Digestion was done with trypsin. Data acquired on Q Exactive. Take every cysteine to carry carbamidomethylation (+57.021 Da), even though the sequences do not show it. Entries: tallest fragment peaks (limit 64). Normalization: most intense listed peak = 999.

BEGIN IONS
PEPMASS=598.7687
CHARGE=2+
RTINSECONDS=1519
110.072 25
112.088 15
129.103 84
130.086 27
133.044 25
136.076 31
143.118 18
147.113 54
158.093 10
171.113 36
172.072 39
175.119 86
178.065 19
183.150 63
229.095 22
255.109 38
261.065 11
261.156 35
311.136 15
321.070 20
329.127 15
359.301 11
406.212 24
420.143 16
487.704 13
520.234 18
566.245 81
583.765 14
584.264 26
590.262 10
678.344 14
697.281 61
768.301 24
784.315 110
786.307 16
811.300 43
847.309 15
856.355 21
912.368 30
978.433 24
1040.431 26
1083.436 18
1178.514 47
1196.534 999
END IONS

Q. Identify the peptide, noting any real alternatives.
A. IGNGASMCCVK
ID confidence: 0.99
Could also be: n/a

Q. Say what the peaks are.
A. {"y1": 147.113, "y3": 406.212, "y4": 566.245, "y5": 697.281, "y6": 784.315, "y8": 912.368, "y10": 1083.436, "b2": 171.113, "y1-H2O": 129.103, "y1-NH3": 130.086, "a2": 143.118, "p-NH3++": 590.262, "imm. C(cam)": 133.044}